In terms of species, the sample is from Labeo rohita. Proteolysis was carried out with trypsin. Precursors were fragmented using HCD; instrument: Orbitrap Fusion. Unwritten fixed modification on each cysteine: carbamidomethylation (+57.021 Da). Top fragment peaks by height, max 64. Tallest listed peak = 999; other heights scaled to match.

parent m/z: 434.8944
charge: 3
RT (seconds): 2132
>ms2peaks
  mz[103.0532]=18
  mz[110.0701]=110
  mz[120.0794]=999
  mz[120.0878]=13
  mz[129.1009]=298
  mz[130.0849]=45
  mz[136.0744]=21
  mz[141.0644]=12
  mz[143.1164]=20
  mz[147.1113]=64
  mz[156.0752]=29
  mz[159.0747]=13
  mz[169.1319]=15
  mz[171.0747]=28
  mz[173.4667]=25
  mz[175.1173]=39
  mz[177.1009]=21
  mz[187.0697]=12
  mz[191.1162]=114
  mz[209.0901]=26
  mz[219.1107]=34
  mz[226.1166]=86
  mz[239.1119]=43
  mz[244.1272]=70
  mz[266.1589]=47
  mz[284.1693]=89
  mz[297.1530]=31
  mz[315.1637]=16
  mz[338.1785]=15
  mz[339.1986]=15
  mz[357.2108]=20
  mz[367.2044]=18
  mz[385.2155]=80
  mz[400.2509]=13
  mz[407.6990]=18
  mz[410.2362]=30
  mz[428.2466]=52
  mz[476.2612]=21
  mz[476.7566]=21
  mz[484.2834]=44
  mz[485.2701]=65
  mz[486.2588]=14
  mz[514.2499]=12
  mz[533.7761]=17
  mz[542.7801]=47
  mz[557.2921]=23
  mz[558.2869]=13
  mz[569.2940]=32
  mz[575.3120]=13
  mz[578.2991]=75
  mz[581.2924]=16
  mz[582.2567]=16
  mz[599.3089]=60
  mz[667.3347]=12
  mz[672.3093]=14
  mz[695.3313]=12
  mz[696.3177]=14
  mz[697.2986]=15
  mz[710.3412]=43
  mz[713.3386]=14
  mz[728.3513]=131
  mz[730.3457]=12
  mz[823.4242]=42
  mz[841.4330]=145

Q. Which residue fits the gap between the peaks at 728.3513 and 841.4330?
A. The interval measures 113.0817 and matches leucine or isoleucine (L/I), residue mass 113.0841.

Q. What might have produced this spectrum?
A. FADKLEDVTHK (high)

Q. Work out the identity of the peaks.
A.
110.07,imm H
120.08,imm F
129.10,y1-H2O
130.08,y1-NH3
147.11,y1
159.07,int. AD-CO
187.07,int. AD
191.12,a2
219.11,b2
239.11,int. TH
244.13,int. DK
266.16,y2-H2O
284.17,y2
315.16,int. ADK
338.18,int. VTH
357.21,int. DKL
367.20,y3-H2O
385.22,y3
428.25,int. ADKL
476.26,y8-H2O^2
476.76,y8-NH3^2
484.28,y4
485.27,y8^2
533.78,y9-H2O^2
542.78,y9^2
558.29,b5-NH3
569.29,y10-H2O^2
575.31,b5
578.30,y10^2
599.31,y5
710.34,y6-H2O
728.35,y6
823.42,y7-H2O
841.43,y7

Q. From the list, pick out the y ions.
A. y1, y2, y3, y4, y5, y6, y7, y8, y9 and y10.

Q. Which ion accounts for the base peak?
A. At m/z 120.0794: imm F, corresponding to the immonium ion of phenylalanine.